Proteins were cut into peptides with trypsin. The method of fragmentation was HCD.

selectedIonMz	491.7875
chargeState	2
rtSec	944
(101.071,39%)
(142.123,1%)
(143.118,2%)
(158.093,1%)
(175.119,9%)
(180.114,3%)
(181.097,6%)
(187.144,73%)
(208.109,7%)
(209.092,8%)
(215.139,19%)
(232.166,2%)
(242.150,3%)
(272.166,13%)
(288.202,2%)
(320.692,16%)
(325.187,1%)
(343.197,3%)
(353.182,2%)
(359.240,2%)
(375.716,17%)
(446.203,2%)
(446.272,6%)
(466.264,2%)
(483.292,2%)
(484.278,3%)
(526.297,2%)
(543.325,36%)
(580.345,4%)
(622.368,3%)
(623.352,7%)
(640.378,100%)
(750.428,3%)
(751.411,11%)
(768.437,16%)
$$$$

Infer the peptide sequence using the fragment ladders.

The uncharged mass of the precursor at m/z 491.7875 (2+) is 981.560 Da.

The y ions, taken from the C-terminus, build up from water plus a proton (19.018):
y1 175.119: +156.101 = R
y2 288.202: +113.083 = L/I
y3 359.240: +71.038 = A
y4 446.272: +87.032 = S
y5 543.325: +97.053 = P
y6 640.378: +97.053 = P
y7 768.437: +128.059 = Q
What remains between the final y ion and the whole peptide (MH+)? 214.13 = possibly L/I + T

b series | from N-terminus | start H+ (1.007):
b2 215.139: +214.132 = possibly L/I + T
b3 343.197: +128.058 = Q

These singly charged ions give only part of the sequence: [214.132]QPPSALR. L stands for leucine or isoleucine, which have the same mass.

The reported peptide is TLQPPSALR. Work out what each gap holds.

TL weighs 214.132, for the gap of 214.132.
Its calculated mass is 981.561 Da, and the precursor gives 981.560.

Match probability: 0.99
Matched peaks: Q immonium 101.071, y1-17 158.093, y1 175.119, a2 187.144, b2 215.139, internal-LQ 242.150, y5(2+) 272.166, y2 288.202, y6(2+) 320.692, b3-18 325.187, b3 343.197, internal-PPSA 353.182, y3 359.240, y7-18(2+) 375.716, y4 446.272, internal-PPSAL 466.264, y5-17 526.297, y5 543.325, y6-18 622.368, y6-17 623.352, y6 640.378, y7-18 750.428, y7-17 751.411, y7 768.437